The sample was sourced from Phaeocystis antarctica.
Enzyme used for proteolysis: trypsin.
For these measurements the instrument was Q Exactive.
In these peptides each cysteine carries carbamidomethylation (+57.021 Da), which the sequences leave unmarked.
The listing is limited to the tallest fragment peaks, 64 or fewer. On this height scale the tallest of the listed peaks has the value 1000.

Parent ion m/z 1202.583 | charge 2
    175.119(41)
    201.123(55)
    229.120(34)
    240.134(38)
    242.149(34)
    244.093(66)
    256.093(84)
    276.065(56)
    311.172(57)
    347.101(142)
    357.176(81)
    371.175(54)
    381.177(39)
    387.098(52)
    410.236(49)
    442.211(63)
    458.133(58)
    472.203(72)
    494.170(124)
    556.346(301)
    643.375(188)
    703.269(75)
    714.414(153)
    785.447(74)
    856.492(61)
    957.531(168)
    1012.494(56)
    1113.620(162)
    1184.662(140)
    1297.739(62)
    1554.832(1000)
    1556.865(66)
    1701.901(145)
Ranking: {"DLQDCAFPCLAGVTAAASPAAAVK": 0.99}
Mods: only the fixed ones
Monoisotopic mass: 2403.1563 Da
Bond coverage: 14 of 23
From protein: Lactate/malate dehydrogenase C-terminal domain-containing protein (PANT1444_LOCUS18925, A0A7S0NDM3)
Taxon: Phaeocystis antarctica
Observed mass: 2403.151 Da
Order taken from the database: D1-L2, C5-A6, P8-C9, G12-V13, P19-K24
Explained peaks:
    175.119(41) = unassigned
    201.123(55) = a2
    229.120(34) = b2
    240.134(38) = internal PAA
    242.149(34) = internal LQ
    244.093(66) = internal QD
    256.093(84) = unassigned
    276.065(56) = internal DC
    311.172(57) = internal PAAA
    347.101(142) = internal DCA
    357.176(81) = b3
    371.175(54) = internal PCL
    381.177(39) = unassigned
    387.098(52) = unassigned
    410.236(49) = unassigned
    442.211(63) = internal PCLA
    458.133(58) = unassigned
    472.203(72) = b4
    494.170(124) = internal DCAF
    556.346(301) = y6
    643.375(188) = y7
    703.269(75) = b6
    714.414(153) = y8
    785.447(74) = y9
    856.492(61) = y10
    957.531(168) = y11
    1012.494(56) = unassigned
    1113.620(162) = y13
    1184.662(140) = y14
    1297.739(62) = y15
    1554.832(1000) = y17
    1556.865(66) = unassigned
    1701.901(145) = y18